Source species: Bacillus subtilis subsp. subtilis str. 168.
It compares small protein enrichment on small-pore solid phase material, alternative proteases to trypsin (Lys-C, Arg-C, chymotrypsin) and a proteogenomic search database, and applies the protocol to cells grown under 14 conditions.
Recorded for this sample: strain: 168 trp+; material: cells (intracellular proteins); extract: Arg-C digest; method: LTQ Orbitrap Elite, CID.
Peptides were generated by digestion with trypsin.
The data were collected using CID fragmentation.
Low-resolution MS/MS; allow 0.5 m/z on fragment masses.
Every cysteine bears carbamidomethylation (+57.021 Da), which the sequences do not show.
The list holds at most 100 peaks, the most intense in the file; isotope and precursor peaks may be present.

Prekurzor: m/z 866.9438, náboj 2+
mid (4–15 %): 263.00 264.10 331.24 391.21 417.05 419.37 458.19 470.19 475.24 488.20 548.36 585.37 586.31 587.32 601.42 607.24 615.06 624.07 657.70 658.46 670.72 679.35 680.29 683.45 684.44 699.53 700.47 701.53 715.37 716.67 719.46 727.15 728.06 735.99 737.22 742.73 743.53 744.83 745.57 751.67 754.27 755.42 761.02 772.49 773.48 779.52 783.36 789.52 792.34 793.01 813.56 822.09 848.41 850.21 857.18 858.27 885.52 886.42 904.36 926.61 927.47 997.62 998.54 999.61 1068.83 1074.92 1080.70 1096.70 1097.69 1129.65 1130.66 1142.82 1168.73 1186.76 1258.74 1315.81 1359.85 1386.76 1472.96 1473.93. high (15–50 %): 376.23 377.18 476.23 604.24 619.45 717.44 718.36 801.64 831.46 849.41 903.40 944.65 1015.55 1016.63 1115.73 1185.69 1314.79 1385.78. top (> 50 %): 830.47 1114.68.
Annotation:
419.37,y4
458.19,b4-NH3
475.24,b4
548.36,y5
587.32,b5-NH3
601.42,y6-H2O
604.24,b5
619.45,y6
699.53,b6-H2O
717.44,b6
789.52,y8
801.64,y15²⁺ or b15²⁺
813.56,b7-NH3
830.47,b7
831.46,b7+i
885.52,y9-H2O
903.40,y9
904.36,y9+i
926.61,b8-H2O
944.65,b8
997.62,b9-H2O
1015.55,b9
1016.63,y10
1096.70,b10-H2O
1097.69,b10-NH3
1114.68,b10
1115.73,b10+i
1129.65,y11
1168.73,b11-NH3
1185.69,b11
1186.76,b11+i
1258.74,y12
1314.79,b12
1315.81,b12+i
1359.85,y13
1385.78,b13
1386.76,b13+i
1472.96,b14
1473.93,b14+i
Top candidate: MNKTELINAVAEASEL
How sure: very strong
Modified residues: none
Monoisotopic mass: 1731.8713 Da
Precursor error: +1.0 ppm
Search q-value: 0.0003
Protein: DNA-binding protein HU 1 (hbs, P08821)
Protein positions: 1-16
Neutral mass: 1731.873 Da